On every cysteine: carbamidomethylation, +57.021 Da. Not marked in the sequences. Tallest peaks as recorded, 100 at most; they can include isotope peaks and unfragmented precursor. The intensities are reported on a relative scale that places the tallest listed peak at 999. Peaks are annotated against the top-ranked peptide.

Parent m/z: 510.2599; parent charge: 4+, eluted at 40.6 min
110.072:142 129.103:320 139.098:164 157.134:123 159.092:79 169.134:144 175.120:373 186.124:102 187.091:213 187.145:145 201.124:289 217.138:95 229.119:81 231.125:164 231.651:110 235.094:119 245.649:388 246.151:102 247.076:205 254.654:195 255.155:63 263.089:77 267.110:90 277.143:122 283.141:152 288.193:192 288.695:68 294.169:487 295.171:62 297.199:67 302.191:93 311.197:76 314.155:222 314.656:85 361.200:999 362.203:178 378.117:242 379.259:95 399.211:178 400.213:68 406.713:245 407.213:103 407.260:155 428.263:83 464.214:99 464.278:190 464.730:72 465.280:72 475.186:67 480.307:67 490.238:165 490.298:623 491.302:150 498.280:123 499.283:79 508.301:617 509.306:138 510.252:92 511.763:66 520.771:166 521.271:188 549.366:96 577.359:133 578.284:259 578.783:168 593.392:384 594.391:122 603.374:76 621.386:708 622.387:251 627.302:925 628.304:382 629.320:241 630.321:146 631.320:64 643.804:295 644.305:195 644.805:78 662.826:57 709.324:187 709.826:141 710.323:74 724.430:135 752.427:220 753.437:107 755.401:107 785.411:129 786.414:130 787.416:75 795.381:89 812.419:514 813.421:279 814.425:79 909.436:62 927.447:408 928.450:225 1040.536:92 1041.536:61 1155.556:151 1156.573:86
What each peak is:
y2+: 361.200
y4+: 627.302
b5+: 621.386
b4+: 508.301
y6+: 812.419
b2+: 294.169
y7+: 927.447
b4-H2O++: 245.649
a5+: 593.392
y4+ 13C: 628.304
y1+: 175.120
y10++: 643.804
DI-CO internal: 201.124
y6+ 13C: 813.421
y9++: 578.284
b5+ 13C: 622.387
y6++: 406.713
MMD internal: 378.117
y7+ 13C: 928.450
y4++: 314.155
b6+: 752.427
MD internal: 247.076
b4++: 254.654
y10++ 13C: 644.305
y8++ 13C: 521.271
y11++: 709.324
y2+ 13C: 362.203
y9++ 13C: 578.783
y8++: 520.771
y3+: 490.238
y9+: 1155.556
Imm-H: 110.072
y11++ 13C: 709.826
b4+ 13C: 509.306
a6+: 724.430
b2-NH3+: 277.143
a5+ 13C: 594.391
MM-CO internal: 235.094
y5+: 755.401
b6+ 13C: 753.437
y6++ 13C: 407.213
b4-H2O++ 13C: 246.151
GK internal: 186.124
a3+: 379.259
b5-H2O++: 302.191
y8+: 1040.536
HE internal: 267.110
y4++ 13C: 314.656
DI internal: 229.119
Imm-W: 159.092
y6+ 13C2: 814.425
y10++ 13C2: 644.805
MM internal: 263.089
b5++: 311.197
b5-H2O+: 603.374
y11++ 13C2: 710.323
a4+: 480.307
MDID internal: 475.186
b4++ 13C: 255.155
b2+ 13C: 295.171
y7-H2O+: 909.436
y8+ 13C: 1041.536
Possible sequences:
* RHLTIMMDIDGKHEWR | 0.99
Chemical formula: C88H140N28O24S2
Mass error: +3.3 ppm
Share of listed intensity explained: 72%
Backbone bonds with an ion: 13 of 15
Protein match: VIP36-like protein (LMAN2L, Q9H0V9)
Residues: 220-235
Species: Homo sapiens
Neutral mass: 2037.010 Da
Residues whose order the peaks leave open: R1-H2, L3-T4

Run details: Organism(s): Homo sapiens. The proteins underwent trypsin digestion. Peptide fragmentation: HCD.